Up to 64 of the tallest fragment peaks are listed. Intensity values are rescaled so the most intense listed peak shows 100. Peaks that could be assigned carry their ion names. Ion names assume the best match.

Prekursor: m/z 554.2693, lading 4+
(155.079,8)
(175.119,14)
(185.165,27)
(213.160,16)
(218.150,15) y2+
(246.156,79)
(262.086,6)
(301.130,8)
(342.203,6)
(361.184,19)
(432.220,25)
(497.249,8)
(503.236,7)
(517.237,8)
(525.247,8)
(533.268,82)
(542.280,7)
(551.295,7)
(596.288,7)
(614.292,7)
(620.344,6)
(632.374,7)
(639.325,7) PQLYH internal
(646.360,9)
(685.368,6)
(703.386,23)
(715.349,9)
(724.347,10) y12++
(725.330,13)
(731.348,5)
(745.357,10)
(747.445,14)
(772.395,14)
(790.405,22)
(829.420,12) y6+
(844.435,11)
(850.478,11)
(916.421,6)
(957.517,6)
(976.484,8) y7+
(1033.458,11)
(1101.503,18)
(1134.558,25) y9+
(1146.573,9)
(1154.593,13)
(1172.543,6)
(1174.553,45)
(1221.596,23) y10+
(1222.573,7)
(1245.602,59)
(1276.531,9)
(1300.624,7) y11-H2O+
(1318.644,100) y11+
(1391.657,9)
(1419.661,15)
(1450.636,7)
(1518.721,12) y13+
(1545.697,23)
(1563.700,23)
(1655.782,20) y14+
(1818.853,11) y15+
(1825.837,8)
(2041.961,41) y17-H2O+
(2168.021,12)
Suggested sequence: GPQLYHAEPSGTFYRYEAK (0.99)
Elemental formula: C102H144N26O30
Calculated mass: 2213.0542 Da
Error: -2.7 ppm
Backbone bonds with an ion: 10 of 18
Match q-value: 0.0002
Protein's organism: Candida albicans
Neutral mass: 2213.048 Da
Order not shown by the fragments: G1-L4, G11-T12, Y14-E17, A18-K19

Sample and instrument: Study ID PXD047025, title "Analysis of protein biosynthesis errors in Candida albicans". Sample organism: Candida albicans. Recorded for this sample: strain: T0; genotype: wild type; material: cells; medium: YPD; time: exponential phase (OD 1.0-1.5). The sample was digested using trypsin. MS used: Q Exactive.